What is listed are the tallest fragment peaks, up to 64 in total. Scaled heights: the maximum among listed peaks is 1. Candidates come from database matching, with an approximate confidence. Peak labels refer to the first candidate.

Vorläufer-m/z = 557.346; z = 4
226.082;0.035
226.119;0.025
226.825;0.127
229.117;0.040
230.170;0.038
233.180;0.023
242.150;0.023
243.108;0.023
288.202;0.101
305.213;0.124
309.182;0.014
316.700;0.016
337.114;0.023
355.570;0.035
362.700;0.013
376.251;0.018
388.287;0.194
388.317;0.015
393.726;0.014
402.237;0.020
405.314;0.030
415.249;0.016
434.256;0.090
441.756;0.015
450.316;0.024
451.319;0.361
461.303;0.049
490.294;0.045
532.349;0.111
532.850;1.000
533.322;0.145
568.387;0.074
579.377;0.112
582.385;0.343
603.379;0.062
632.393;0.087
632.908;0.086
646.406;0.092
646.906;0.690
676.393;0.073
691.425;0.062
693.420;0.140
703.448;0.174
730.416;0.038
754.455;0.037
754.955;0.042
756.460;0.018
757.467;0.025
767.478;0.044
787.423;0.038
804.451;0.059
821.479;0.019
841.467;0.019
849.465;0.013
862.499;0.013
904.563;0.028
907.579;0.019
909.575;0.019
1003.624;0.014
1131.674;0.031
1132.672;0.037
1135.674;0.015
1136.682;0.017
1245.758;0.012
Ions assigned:
451.319,y1 +K[+304.2071]
579.377,y2 +Q
693.420,y3 +N
821.479,y4 +Q
434.256,b1 +[+304.2071]-E
533.322,b2 +V
632.393,b3 +V
532.850,b4^2 +K[+304.2071]
582.385,b5^2 +V
646.906,b6^2 +E
703.448,b7^2 +L
767.478,b8^2 +Q
676.393,y3-17
804.451,y4-17
229.117,int VE
242.150,int LQ
243.108,int QN
305.213,whole tag
Sequence: [+304.2071]-EVVK[+304.2071]VELQNQK[+304.2071] - 99%
PTMs: a TMTpro tag on the N-terminus, a TMTpro tag on K4 and a TMTpro tag on K11; Formula: C81[13C]21H175N19[15N]6O28; Calculated mass: 2225.3565 Da; Explained intensity: 66%; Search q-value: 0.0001; Organism: Bdellovibrio bacteriovorus; Residues the ladder does not order: none

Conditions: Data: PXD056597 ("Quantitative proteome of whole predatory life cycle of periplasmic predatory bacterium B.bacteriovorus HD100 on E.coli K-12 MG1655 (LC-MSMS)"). The sample derives from Bdellovibrio bacteriovorus HD100. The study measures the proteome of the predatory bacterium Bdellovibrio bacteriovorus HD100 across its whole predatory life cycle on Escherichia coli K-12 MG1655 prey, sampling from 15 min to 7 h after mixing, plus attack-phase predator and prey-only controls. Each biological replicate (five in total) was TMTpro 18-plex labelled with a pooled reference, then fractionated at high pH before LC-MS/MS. Sample details: strain: HD100 and K-12 MG1655; material: cell pellet; genotype: wild type; medium: Ca/HEPES buffer. Enzyme used for proteolysis: trypsin. Instrument = Orbitrap Fusion Lumos.